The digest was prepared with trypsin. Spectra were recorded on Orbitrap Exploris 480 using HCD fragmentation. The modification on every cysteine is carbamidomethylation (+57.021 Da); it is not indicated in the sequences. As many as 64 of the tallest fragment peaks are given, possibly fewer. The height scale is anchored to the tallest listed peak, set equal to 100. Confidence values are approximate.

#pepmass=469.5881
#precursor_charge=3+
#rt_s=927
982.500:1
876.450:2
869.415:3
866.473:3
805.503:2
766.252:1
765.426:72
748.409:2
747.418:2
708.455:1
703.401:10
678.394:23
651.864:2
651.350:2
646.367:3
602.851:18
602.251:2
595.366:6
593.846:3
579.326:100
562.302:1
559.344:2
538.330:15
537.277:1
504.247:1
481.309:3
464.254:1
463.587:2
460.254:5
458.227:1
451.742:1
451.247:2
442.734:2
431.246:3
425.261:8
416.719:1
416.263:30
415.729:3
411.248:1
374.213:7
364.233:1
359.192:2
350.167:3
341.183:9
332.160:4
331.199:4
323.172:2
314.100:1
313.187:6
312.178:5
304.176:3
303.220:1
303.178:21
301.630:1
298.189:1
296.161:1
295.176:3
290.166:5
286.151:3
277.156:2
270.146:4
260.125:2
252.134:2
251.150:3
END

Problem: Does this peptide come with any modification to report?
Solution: No, nothing to report.

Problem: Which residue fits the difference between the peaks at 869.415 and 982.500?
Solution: Measured gap 113.085 versus residue mass 113.084: a match to leucine or isoleucine (L/I).

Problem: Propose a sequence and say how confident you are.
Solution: {"DSENRPLGIIHR": "99%"}

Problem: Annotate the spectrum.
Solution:
312.178: y2 +HR
425.261: y3 +I
595.366: y5 +GI
298.189: y5(2+)
708.455: y6 +L
805.503: y7 +P
481.309: y8(2+) +R
538.330: y9(2+) +N
602.851: y10(2+) +E
646.367: y11(2+) +S
431.246: y11(3+)
602.251: b5
301.630: b5(2+)
869.415: b8 +PLG
982.500: b9 +I
593.846: y10-18(2+)
314.100: b3-18
463.587: p-18(3+)
Likely also present: ATSVYLAGR (2+, m/z 469.26): b3 260.125, y3 303.178, b4 359.192, y4 416.263, y5 579.326, y6 678.394, y7 765.426, y8 866.473